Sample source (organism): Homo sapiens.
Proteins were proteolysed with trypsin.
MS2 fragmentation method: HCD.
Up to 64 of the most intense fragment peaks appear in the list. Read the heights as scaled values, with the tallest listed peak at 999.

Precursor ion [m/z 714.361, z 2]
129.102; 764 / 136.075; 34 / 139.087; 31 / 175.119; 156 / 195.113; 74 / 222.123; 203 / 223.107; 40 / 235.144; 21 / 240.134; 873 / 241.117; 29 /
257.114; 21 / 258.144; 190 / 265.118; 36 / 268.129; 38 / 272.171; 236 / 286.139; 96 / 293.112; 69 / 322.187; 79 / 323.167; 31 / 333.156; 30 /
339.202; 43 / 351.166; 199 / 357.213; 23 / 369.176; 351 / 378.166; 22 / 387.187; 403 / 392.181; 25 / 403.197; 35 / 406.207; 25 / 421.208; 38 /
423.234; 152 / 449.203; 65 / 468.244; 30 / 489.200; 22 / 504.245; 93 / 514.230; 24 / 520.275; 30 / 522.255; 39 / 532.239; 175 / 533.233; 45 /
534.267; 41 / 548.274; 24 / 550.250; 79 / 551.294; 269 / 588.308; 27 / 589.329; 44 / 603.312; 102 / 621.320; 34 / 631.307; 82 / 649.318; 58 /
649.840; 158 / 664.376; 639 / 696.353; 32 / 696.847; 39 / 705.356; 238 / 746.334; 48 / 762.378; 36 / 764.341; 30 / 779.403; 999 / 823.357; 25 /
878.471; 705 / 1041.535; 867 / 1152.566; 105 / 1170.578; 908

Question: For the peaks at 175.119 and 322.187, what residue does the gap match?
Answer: Delta = 147.068; match: phenylalanine (F) (residue mass 147.068).

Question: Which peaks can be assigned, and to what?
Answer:
175.119	y(1)
322.187	y(2)
423.234	y(3)
551.294	y(4)
664.376	y(5)
779.403	y(6)
878.471	y(7)
1041.535	y(8)
1170.578	y(9)
649.840	y(10)++
258.144	b(2)
387.187	b(3)
550.250	b(4)
649.318	b(5)
764.341	b(6)
406.207	y(3)-NH3
534.267	y(4)-NH3
762.378	y(6)-NH3
1152.566	y(9)-H2O
240.134	b(2)-H2O
241.117	b(2)-NH3
369.176	b(3)-H2O
532.239	b(4)-H2O
631.307	b(5)-H2O
746.334	b(6)-H2O
522.255	a(4)
621.320	a(5)
705.356	precursor-H2O++
265.118	int. EY-CO
293.112	int. EY
378.166	int. YVN[Deamidated]
392.181	int. EYV
403.197	int. KEY-H2O
421.208	int. KEY
520.275	int. KEYV
136.075	imm(Y)

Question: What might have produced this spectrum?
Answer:
1. EKEYVN[Deamidated]IQTFR (prob. 0.99)

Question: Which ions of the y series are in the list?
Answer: y1, y2, y3, y4, y5, y6, y7, y8, y9 and y10.